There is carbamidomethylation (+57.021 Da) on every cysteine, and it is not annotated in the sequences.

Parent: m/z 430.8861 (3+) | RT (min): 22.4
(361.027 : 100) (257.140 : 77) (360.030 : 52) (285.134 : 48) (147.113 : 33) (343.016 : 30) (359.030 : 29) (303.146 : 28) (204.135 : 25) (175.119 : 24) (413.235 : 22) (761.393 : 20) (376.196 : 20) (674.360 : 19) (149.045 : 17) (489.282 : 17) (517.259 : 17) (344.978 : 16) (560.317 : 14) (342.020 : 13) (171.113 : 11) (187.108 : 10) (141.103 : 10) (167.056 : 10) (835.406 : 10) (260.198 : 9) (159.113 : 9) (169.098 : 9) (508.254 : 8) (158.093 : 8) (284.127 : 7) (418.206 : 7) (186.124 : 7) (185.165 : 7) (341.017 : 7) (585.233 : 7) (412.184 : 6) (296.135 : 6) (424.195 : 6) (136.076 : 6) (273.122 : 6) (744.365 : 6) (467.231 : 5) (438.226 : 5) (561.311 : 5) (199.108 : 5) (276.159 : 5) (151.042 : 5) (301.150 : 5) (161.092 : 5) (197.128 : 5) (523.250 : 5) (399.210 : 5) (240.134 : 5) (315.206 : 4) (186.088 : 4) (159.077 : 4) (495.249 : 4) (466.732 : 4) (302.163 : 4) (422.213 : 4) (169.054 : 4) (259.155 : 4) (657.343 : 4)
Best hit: ASHQKPADPTPAA (90%)
Mods: none
Formula: C55H87N17O19
Theoretical neutral mass: 1289.6364 Da
Mass error: +0.0 ppm
Intensity explained: 8%
Measured neutral mass: 1289.636 Da
Matched peaks: y2 +AA at 161.09, b2 +AS at 159.08, b3 +H at 296.14, b4 +Q at 424.20, b8 at 835.41, b8 2+ at 418.21, b9 2+ +P at 466.73, b10 2+ +T at 517.26, y3-H2O at 240.13, b10-H2O 2+ at 508.25

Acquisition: The origin of the sample is Bombyx mori. Sample conditions: material: whole animal; time: egg, freshly laid (white); stage: egg. The proteins had been digested by trypsin. Acquisition details: instrument Orbitrap Exploris 480, fragmentation HCD.